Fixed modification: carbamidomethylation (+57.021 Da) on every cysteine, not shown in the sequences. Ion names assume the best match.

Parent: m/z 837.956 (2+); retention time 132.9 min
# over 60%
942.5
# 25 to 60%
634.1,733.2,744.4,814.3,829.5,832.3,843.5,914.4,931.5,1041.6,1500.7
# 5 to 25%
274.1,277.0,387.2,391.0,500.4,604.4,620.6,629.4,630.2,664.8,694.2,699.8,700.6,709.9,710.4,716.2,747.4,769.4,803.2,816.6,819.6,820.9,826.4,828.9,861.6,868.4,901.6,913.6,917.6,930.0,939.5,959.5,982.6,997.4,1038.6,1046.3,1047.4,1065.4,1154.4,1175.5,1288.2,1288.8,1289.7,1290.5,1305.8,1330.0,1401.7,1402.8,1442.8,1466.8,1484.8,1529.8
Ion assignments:
274.1 y2
277.0 b2
387.2 y3
391.0 b3
500.4 y4
629.4 y5
634.1 b5
699.8 y12^2
716.2 b6-17
733.2 b6
744.4 y6
814.3 b7-18
826.4 y7-17
828.9 precursor-18^2
832.3 b7
843.5 y7
914.4 b8-17
931.5 b8
942.5 y8
1041.6 y9
1046.3 b9
1175.5 b10
1401.7 b12
1402.8 b12 13C
1500.7 b13
Best match: FENQDVVVDEILVR 99%
PTMs: none
Elemental formula: C74H119N19O25
Calculated mass: 1673.8625 Da
Share of listed intensity explained: 63%
Bond coverage: 11 of 13
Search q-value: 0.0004
Source protein: UspA domain-containing protein (dsmv_1421, S7U224)
Position in protein: 99-112
Taxon: Desulfococcus multivorans
Precursor neutral mass: 1673.897 Da

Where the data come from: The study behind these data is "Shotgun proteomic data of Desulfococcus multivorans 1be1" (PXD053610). Organism of origin: Desulfococcus multivorans DSM 2059. The sample: strain: 1be1 (DSM 2059); material: cells; extract: whole-cell lysate, tryptic digest (soluble proteins, shotgun). Digestion enzyme: trypsin. Instrument used: Bruker Daltonics amaZon series. Fragment tolerance: 0.5 m/z.